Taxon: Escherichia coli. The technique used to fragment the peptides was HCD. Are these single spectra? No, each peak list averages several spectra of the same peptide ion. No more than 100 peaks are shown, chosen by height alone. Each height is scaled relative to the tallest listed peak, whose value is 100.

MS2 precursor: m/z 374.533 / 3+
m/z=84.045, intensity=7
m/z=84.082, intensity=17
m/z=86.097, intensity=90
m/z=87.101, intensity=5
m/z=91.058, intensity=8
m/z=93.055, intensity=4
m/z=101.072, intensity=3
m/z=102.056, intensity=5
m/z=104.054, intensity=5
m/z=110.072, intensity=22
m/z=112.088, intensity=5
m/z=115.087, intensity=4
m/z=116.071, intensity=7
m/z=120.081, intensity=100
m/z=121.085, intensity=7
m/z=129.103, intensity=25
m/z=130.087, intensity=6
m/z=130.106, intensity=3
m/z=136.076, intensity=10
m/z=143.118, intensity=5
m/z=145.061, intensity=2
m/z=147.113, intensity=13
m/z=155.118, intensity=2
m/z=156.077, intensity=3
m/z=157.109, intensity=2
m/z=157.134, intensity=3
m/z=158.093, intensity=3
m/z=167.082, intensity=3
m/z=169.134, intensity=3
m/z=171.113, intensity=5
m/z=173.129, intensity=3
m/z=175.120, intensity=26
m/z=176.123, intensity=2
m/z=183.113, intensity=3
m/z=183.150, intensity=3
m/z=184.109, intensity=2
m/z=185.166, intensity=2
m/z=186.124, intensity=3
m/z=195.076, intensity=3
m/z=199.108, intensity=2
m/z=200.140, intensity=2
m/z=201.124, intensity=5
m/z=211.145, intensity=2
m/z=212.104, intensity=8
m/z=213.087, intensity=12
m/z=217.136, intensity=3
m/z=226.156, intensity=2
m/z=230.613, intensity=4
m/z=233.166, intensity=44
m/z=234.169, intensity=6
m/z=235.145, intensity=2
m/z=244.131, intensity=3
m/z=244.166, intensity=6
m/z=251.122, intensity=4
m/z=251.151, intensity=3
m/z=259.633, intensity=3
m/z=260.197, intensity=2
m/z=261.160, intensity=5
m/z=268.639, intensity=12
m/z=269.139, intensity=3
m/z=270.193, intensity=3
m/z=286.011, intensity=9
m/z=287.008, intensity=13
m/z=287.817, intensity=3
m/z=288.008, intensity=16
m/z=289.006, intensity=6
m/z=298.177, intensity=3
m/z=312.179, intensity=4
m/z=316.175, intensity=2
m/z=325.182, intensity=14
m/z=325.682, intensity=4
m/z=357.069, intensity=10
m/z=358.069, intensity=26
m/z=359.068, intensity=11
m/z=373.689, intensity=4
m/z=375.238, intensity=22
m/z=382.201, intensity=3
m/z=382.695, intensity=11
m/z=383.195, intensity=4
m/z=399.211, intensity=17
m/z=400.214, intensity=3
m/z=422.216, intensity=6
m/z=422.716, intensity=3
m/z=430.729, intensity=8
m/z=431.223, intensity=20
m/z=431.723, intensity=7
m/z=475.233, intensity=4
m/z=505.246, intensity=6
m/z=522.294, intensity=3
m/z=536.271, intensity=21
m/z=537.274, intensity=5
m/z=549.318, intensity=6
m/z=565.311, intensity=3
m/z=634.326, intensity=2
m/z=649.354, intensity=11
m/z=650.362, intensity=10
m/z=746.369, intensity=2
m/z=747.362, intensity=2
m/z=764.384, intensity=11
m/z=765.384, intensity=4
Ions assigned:
86.097 → immonium L/I
87.101 → immonium L/I iso1
110.072 → immonium H
112.088 → immonium R-NH3
120.081 → immonium F
121.085 → immonium F iso1
157.109 → y1-H2O
158.093 → y1-NH3
175.120 → y1
176.123 → y1 iso1
183.150 → LP-CO internal
211.145 → LP internal
213.087 → PN[Deamidated] internal
233.166 → a2
234.169 → a2 iso1
251.151 → LH internal
259.633 → y4-H2O++
261.160 → b2
268.639 → y4++
269.139 → y4++ iso1
287.817 → y7+++
312.179 → y2
316.175 → y5-H2O++
325.182 → y5++
325.682 → y5++ iso1
382.695 → y6++
383.195 → y6++ iso1
399.211 → y3
400.214 → y3 iso1
422.216 → y7-H2O++
422.716 → y7-H2O++ iso1
431.223 → y7++
431.723 → y7++ iso1
536.271 → y4
537.274 → y4 iso1
649.354 → y5
746.369 → y6-H2O
747.362 → y6-NH3
764.384 → y6
765.384 → y6 iso1
First choice: FLPN[Deamidated]LHSHR
Chance of being right: 99%
PTMs: deamidation on N4; Chemical formula: C51H76N16O13; Theoretical neutral mass: 1120.5778 Da; Matched intensity: 58%; Backbone bonds with an ion: 7 of 8; Protein match: Large ribosomal subunit protein bL28 (rpmB, P0A7M2); Residues: 29-37; Species: Escherichia coli